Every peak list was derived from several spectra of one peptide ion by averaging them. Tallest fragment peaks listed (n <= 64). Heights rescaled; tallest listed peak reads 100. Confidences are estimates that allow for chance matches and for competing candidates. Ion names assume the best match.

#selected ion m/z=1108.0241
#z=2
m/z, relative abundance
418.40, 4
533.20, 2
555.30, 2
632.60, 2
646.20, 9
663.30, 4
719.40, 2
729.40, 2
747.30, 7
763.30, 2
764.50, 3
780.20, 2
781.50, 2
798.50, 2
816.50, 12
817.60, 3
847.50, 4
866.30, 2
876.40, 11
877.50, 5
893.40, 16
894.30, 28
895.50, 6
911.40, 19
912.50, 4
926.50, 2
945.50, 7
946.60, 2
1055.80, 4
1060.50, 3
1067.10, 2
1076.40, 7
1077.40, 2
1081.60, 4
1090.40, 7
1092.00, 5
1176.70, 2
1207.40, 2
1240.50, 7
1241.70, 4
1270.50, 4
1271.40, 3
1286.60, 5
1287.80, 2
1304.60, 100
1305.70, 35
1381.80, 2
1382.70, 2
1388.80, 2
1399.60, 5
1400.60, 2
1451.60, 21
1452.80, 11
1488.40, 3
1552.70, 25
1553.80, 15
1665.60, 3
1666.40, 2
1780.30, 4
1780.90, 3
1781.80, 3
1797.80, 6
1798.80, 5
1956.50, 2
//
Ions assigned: 1304.60 (y12), 1305.70 (y12 isotope), 894.30 (b8-NH3), 1552.70 (y14), 1451.60 (y13), 911.40 (b8), 893.40 (b8-H2O), 1553.80 (y14 isotope), 816.50 (y8), 646.20 (b6-NH3), 747.30 (b7-NH3), 945.50 (y9), 1797.80 (b16), 1286.60 (y12-H2O), 1798.80 (b16 isotope), 1399.60 (b12), 912.50 (b8 isotope), 663.30 (b6), 1270.50 (b11), 418.40 (y4), 1060.50 (y10), 1271.40 (b11 isotope), 817.60 (y8 isotope), 1400.60 (b12 isotope), 719.40 (y7), 798.50 (y8-H2O), 533.20 (b5-NH3), 946.60 (y9 isotope)
Best hit: GC(cam)FANITFPM(ox)DEPSTIGTLK, very strong, 99%
Modified residues: carbamidomethylation on C2 and oxidation on M10 | Monoisotopic mass: 2214.0337 Da | Matched intensity: 73% | Bond coverage: 8 of 19 | Residues the ladder does not order: G1-I6, P9-M10, S14-I16, G17-K20

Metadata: The sample analysed here came from Schizosaccharomyces pombe. Acquired with CID fragmentation. Fragment m/z values are accurate only to about 0.5.